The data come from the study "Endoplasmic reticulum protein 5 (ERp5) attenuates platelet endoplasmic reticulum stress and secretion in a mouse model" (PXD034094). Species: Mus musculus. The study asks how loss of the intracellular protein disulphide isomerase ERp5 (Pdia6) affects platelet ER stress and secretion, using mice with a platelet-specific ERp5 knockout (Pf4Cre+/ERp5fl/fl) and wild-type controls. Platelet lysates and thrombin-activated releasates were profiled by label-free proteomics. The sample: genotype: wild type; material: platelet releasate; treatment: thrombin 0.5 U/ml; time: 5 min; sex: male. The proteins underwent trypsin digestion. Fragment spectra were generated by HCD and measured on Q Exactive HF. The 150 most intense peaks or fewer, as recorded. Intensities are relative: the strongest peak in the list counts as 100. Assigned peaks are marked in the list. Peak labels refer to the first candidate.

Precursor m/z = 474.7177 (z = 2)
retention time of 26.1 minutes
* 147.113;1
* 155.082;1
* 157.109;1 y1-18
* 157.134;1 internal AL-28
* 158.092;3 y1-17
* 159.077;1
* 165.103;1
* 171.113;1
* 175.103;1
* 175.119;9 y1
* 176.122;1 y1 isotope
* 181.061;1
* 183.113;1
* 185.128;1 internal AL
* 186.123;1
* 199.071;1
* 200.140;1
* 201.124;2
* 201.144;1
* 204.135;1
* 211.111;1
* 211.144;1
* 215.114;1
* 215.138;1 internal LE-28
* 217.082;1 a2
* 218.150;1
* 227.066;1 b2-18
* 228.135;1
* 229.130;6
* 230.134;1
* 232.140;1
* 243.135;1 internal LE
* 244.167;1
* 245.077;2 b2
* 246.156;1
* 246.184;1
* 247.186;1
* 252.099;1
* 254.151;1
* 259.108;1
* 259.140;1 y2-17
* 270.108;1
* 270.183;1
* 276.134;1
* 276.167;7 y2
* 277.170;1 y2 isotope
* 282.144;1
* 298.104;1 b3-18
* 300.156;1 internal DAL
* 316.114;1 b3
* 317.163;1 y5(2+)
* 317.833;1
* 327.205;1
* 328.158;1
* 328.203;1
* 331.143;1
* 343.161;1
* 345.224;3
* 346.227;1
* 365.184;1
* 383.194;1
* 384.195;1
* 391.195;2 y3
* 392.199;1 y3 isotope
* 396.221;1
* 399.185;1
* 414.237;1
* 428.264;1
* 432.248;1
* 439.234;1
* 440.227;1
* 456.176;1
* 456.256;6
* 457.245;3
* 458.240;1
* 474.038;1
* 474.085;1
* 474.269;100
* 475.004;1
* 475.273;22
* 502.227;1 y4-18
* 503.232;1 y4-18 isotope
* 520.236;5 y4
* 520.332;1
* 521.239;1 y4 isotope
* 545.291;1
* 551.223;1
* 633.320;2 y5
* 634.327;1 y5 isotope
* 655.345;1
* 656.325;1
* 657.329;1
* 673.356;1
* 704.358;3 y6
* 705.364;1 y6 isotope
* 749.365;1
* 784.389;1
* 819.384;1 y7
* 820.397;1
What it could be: {"EDALEDTR": 0.99}
Modifications: none; Monoisotopic mass: 947.4196 Da; Taxon: Mus musculus; Measured neutral mass: 947.421 Da